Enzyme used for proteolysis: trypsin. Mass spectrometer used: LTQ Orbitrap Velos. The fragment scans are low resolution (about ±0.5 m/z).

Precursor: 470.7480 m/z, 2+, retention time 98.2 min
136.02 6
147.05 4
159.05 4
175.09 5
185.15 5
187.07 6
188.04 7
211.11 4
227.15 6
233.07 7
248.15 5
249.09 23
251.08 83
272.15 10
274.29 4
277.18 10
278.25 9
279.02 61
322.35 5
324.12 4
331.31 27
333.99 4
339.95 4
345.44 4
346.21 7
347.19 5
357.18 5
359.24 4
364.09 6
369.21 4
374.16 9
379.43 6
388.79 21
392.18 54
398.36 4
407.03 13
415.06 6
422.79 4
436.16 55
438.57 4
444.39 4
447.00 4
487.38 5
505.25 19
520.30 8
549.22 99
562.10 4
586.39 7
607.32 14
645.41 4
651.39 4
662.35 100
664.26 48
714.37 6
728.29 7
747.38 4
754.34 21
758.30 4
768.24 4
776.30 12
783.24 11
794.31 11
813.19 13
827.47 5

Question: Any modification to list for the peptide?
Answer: Modifications to report: none.

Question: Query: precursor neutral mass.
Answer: 939.481 Da, obtained as 2 × (m/z − 1.00728).

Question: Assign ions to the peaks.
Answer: y1 147.05, y2 248.15, y4 436.16, y5 549.22, y6 662.35, b2 279.02, b3 392.18, b4 505.25, b7 794.31, y6-17 645.41, b3-18 374.16, b7-18 776.30, a2 251.08, a3 364.09, immonium Y 136.02

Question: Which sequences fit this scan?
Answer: DYILGMTK
Probability: 0.99